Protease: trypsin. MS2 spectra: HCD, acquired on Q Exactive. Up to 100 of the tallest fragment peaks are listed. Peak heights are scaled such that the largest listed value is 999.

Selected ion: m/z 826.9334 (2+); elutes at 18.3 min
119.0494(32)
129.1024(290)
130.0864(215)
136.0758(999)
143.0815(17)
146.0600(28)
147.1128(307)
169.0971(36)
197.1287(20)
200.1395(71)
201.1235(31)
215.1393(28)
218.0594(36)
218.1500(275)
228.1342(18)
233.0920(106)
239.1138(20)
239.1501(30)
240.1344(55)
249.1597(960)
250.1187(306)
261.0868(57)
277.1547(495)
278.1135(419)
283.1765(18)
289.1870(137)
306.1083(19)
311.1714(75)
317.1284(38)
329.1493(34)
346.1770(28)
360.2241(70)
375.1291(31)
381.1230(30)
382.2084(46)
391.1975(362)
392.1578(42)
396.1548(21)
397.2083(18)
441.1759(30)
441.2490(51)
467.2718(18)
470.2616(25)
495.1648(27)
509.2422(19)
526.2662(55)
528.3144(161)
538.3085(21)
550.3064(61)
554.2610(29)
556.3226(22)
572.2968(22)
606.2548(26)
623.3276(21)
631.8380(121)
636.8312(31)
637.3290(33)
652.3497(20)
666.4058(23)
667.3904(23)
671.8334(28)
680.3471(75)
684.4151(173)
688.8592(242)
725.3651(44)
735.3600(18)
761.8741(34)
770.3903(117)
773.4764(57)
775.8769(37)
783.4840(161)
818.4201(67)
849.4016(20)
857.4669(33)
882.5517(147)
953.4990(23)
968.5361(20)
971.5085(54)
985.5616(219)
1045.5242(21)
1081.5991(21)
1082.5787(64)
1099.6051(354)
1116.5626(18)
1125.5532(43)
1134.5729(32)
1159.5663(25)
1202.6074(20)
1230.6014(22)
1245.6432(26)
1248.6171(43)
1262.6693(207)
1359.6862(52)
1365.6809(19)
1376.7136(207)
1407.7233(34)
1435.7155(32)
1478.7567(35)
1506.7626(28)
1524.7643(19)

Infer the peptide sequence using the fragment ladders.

Precursor m/z 826.9334, charge 2+, neutral mass 1651.852 Da.

Stepping through the y ions from the C-terminus, beginning from water plus a proton (19.018):
y1 147.1128: +128.0950 = K
y2 218.1500: +71.0372 = A
y3 289.1870: +71.0370 = A
y4 360.2241: +71.0371 = A
y6 528.3144: +168.0903 = maybe A + P; order not shown
y7 684.4151: +156.1007 = R
y8 783.4840: +99.0689 = V
y9 882.5517: +99.0677 = V
y10 985.5616: +103.0099 = C
y11 1099.6051: +114.0435 = N
y12 1262.6693: +163.0642 = Y
y13 1376.7136: +114.0443 = N
The gap from the last y ion to the whole peptide (MH+) is 276.15, which corresponds to maybe L/I + Y; order not shown

The b-ion series, read from the N-terminus, with a start of 1.007 (one proton):
b2 277.1547: +276.1474 = maybe L/I + Y; order not shown
b3 391.1975: +114.0428 = N
b4 554.2610: +163.0635 = Y
b ion 1125.5532: +571.2922 = a stretch of undetermined residues
b ion 1435.7155: +310.1623 = a stretch of undetermined residues
b ion 1506.7626: +71.0471 = A
MH+ - H2O - last b ion: 128.09 = K

So far the sequence reads <276.1474>NYNCVVR<168.0903>AAAK, with masses in place of the unread parts.

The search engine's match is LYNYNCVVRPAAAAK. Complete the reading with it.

Gap 276.1474 -> LY (276.147)
Gap 168.0903 -> PA (168.090)
Total: 1651.850 Da calculated, 1651.852 Da from the precursor.

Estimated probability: 0.99
Matched peaks:
m/z 129.1024: y1-H2O
m/z 130.0864: y1-NH3
m/z 136.0758: immonium Y
m/z 143.0815: int AA
m/z 147.1128: y1
m/z 169.0971: int PA
m/z 200.1395: y2-H2O
m/z 201.1235: y2-NH3
m/z 218.0594: int NC
m/z 218.1500: y2
m/z 240.1344: int PAA
m/z 249.1597: a2
m/z 250.1187: int YN-CO
m/z 277.1547: b2
m/z 278.1135: int YN
m/z 289.1870: y3
m/z 311.1714: int PAAA
m/z 317.1284: int NCV
m/z 360.2241: y4
m/z 381.1230: int YNC
m/z 382.2084: int PAAAA
m/z 391.1975: b3
m/z 392.1578: int NYN
m/z 441.1759: int YNY
m/z 495.1648: int NYNC
m/z 526.2662: a4
m/z 528.3144: y6
m/z 550.3064: y11^2+
m/z 554.2610: b4
m/z 623.3276: y12-NH3^2+
m/z 631.8380: y12^2+
m/z 667.3904: y7-NH3
m/z 680.3471: y13-NH3^2+
m/z 684.4151: y7
m/z 688.8592: y13^2+
m/z 761.8741: y14-NH3^2+
m/z 770.3903: y14^2+
m/z 783.4840: y8
m/z 818.4201: precursor-NH3^2+
m/z 882.5517: y9
m/z 968.5361: y10-NH3
m/z 985.5616: y10
m/z 1082.5787: y11-NH3
m/z 1099.6051: y11
m/z 1125.5532: b9
m/z 1245.6432: y12-NH3
m/z 1262.6693: y12
m/z 1359.6862: y13-NH3
m/z 1376.7136: y13
m/z 1407.7233: a13
m/z 1435.7155: b13
m/z 1478.7567: a14
m/z 1506.7626: b14